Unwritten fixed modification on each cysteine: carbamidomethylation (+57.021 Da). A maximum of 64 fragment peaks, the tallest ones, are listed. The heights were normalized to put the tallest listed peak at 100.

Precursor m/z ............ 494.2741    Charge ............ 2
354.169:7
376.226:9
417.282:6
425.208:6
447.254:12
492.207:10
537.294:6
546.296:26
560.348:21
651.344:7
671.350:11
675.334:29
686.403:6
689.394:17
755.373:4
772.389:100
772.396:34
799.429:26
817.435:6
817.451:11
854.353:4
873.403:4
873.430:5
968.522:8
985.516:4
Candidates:
* GIQEIAASAK | 90%
Chemical formula: C42H74N12O15
Calculated monoisotopic mass: 986.5397 Da
Matched intensity: 24%
Cleavages seen: 5 of 9
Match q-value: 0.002
Neutral mass: 986.534 Da
Ion assignments:
y4	376.226
y5	447.254
y6	560.348
y7	689.394
y8-18	799.429
y8	817.435

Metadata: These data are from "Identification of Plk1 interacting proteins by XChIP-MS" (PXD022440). Source organism: Xenopus laevis. The study asks which chromatin-bound and nuclear proteins interact with Polo-like kinase 1 during unperturbed DNA replication in Xenopus egg extracts. Sperm nuclei replicated in extract for 15 or 60 minutes were cross-linked, their chromatin was sheared, and it was immunoprecipitated with anti-Plk1 or pre-immune control serum before shotgun proteomics. Sample details: material: chromatin immunoprecipitate from sperm nuclei replicated in egg extract; extract: formaldehyde cross-linked chromatin immunoprecipitation, in-gel tryptic digest. The peptides result from digestion with trypsin. For these measurements the instrument was TripleTOF 4600.